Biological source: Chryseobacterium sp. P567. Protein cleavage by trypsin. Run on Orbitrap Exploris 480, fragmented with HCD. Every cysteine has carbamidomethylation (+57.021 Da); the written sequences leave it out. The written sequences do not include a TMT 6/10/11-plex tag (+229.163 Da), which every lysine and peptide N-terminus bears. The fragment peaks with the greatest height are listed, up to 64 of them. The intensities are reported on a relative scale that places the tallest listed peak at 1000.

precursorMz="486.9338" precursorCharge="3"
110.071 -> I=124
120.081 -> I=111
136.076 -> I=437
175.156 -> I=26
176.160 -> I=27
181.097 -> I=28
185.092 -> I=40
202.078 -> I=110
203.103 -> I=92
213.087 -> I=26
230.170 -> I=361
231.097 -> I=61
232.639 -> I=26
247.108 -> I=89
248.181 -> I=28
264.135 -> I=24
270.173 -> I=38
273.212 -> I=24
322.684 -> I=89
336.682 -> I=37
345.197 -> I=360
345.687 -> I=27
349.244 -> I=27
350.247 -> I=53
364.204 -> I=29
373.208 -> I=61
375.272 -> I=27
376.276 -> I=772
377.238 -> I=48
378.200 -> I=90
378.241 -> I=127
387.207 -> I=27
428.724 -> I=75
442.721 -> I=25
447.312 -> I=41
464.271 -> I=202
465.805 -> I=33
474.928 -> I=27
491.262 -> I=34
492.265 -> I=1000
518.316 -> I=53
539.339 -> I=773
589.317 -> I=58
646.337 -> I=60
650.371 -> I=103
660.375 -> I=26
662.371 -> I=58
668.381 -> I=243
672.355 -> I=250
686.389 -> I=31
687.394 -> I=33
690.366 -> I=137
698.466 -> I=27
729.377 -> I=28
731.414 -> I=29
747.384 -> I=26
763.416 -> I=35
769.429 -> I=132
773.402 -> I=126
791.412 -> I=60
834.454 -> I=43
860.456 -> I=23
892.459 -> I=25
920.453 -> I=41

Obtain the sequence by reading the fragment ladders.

Precursor neutral mass is 1457.780 Da (m/z 486.9338, charge state 3+).

Reading the y ions from the C-terminus, with water plus a proton (19.018) as the start:
y1 376.276: +357.258 = K(+229.16)
y2 539.339: +163.063 = Y
y3 668.381: +129.042 = E
y4 769.429: +101.048 = T
Subtracting the last y ion from MH+: 689.36 = an unresolved gap

Stepping through the b ions from the N-terminus, beginning from a proton (1.007):
b1 345.197: +344.190 = D with the terminal +229.16
b2 492.265: +147.068 = F
b3 589.317: +97.052 = P
b4 690.366: +101.049 = T
b5 791.412: +101.046 = T
b6 920.453: +129.041 = E
From the end of the b ladder to the whole peptide (MH+, less water): 520.32 = possibly K(+229.16) + Y (order not shown)

Match = DFPTTEYK, mass (calc.) = 1457.781 Da.

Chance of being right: 0.99
Fragment matches: y1 376.276; y2 539.339; y2²⁺ 270.173; y3 668.381; y4 769.429; b1 345.197; b2 492.265; b3 589.317; b4 690.366; b5 791.412; b6 920.453; y3-H2O 650.371; b4-H2O 672.355; b5-H2O 773.402; a2 464.271; a4 662.371; a5 763.416; a6 892.459; int(TT-H2O) 185.092; int(TT) 203.103; int(TE-H2O) 213.087; int(TE) 231.097; imm(F) 120.081; imm(Y) 136.076; tag ion 230.170